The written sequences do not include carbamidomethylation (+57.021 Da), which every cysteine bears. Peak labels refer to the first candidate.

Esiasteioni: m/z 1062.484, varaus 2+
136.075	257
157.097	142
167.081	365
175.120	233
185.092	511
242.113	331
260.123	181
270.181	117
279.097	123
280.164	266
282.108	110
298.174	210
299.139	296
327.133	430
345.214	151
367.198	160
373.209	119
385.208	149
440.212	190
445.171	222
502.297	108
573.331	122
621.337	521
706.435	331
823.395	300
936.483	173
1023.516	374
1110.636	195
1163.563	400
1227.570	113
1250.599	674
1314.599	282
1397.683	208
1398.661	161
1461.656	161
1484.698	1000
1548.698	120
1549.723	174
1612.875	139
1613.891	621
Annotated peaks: 136.075 immonium Y; 175.120 y1; 279.097 b2; 280.164 internal PSI-H2O; 298.174 internal PSI; 385.208 internal PSIS; 445.171 b4-H2O; 621.337 y5; 823.395 y7; 936.483 y8; 1023.516 y9; 1163.563 y11-CH4SO; 1227.570 y11; 1250.599 y12-CH4SO; 1314.599 y12; 1461.656 y13; 1484.698 y14-CH4SO; 1548.698 y14
Top candidate: YDPSISFSGM[Oxidation]SLSDTMTLR
P(correct): 99%
Formula: C90H142N22O33S2 | Monoisotopic mass: 2122.9551 Da | Explained intensity: 52% | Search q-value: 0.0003 | Residues whose order the peaks leave open: Y1-D2, P3-I5, G9-M10, S13-D14, T15-L18

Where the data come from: Proteins were subjected to digestion with trypsin. Instrument used: Orbitrap Fusion Lumos.